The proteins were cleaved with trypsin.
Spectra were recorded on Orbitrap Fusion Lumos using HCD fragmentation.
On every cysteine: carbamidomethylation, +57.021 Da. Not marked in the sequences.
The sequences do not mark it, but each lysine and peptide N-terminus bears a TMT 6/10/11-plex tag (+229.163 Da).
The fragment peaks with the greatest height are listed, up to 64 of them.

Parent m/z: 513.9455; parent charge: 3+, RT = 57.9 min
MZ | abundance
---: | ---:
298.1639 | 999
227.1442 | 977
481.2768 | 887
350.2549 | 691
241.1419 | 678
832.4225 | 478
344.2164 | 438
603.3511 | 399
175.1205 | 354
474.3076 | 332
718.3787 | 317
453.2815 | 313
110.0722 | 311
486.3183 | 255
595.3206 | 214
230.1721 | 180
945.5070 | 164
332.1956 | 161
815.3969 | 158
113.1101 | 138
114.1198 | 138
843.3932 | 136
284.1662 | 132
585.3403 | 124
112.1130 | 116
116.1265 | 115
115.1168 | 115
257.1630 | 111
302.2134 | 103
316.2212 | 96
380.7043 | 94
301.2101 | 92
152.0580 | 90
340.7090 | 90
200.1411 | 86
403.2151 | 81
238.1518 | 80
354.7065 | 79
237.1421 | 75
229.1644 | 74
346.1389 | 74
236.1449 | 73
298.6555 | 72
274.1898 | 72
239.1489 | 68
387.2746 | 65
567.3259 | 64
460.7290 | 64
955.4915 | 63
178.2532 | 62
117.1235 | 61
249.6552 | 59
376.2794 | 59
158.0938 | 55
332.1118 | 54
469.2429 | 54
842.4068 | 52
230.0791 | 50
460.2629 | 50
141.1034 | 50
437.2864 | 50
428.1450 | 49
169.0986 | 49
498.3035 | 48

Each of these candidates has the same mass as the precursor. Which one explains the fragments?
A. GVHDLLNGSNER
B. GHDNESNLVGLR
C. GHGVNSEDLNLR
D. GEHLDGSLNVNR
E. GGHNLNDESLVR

E, peptide GGHNLNDESLVR.

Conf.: almost certain
Fragment matches: {"y1 +R": 175.12, "y2 +V": 274.19, "y3 +L": 387.27, "y4 +S": 474.31, "y5 +E": 603.35, "y6 +D": 718.38, "y7 +N": 832.42, "y8 +L": 945.51, "b2 +GG": 344.22, "b3 +H": 481.28, "b3^2+": 241.14, "b4 +N": 595.32, "b4^2+": 298.16, "b5^2+ +L": 354.71, "b7^2+ +ND": 469.24, "y1-NH3": 158.09, "y2-NH3": 257.16, "y5-H2O": 585.34, "y7-NH3": 815.40, "b6-NH3^2+": 403.22, "b7-NH3^2+": 460.73, "a2": 316.22, "a3": 453.28, "a4": 567.33, "internal ND": 230.08, "internal DES": 332.11, "Imm-H": 110.07, "cleaved tag": 230.17}